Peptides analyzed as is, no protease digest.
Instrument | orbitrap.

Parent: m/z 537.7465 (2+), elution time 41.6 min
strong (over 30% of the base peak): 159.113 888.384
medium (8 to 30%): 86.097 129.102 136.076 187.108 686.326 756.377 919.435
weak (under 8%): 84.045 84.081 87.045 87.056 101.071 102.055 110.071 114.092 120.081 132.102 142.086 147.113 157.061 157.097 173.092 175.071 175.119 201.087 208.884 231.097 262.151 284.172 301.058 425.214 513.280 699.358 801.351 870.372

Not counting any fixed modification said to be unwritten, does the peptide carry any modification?
Negative.

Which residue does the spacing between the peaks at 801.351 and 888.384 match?
Observed difference: 87.033. Matching residue: serine (S). Residue mass: 87.032.

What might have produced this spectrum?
{"SVSDFNYSR": "almost certain, 99%"}

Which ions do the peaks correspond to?
175.119 [y1] | 262.151 [y2] | 425.214 [y3] | 686.326 [y5] | 801.351 [y6] | 888.384 [y7] | 187.108 [b2] | 870.372 [y7-H2O] | 159.113 [a2] | 87.056 [Imm-N] | 120.081 [Imm-F] | 136.076 [Imm-Y]
Likely interfering peptide: GVYGWTQHK/2 at m/z 538.27, with 147.113 [y1] | 157.097 [b2] | 284.172 [y2] | 513.280 [y4] | 699.358 [y5] | 756.377 [y6] | 919.435 [y7]